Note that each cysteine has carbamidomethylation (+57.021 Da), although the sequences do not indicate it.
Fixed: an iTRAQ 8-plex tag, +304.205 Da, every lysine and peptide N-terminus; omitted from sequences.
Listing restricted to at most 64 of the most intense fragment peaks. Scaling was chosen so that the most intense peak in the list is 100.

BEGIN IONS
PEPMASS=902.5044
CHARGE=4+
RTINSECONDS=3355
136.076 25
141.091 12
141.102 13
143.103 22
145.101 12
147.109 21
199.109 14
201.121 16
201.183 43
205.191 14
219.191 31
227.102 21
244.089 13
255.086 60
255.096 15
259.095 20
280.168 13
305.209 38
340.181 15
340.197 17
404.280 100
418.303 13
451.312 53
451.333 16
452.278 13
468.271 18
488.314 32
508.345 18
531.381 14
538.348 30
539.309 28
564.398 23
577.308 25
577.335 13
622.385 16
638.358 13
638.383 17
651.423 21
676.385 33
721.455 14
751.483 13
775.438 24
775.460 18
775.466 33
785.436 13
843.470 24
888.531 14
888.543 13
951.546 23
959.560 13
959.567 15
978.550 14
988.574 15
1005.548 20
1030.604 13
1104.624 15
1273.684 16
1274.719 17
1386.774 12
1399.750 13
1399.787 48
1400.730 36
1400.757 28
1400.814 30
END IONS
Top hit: GSQVVLAANELPSINDVTYPELVEIISK, 90%
Molecular formula: C148[13C]14H268N38[15N]2O51
Calculated mass: 3606.0018 Da
Precursor error: -3.7 ppm
Bonds covered: 11 of 27
Order taken from the database: G1-Q3, N9-E10, P12-I25
Marked peaks: y1 451.312; whole tag 305.209; b4 676.385; y2 538.348; b3 577.308; immonium Y 136.076; y3 651.423; b5 775.460; b10 1273.684; ELP internal 340.181; b7 959.567; b6 888.543; b8 1030.604; b11 1386.774

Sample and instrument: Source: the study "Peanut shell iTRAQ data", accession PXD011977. Sample origin: Arachis hypogaea. Sample conditions: run type: fraction series; material: shell; extract: high-pH reversed-phase peptide fraction; itraq channels: mixed treatment conditions. The protease used was trypsin. Analysis was carried out on TripleTOF 5600.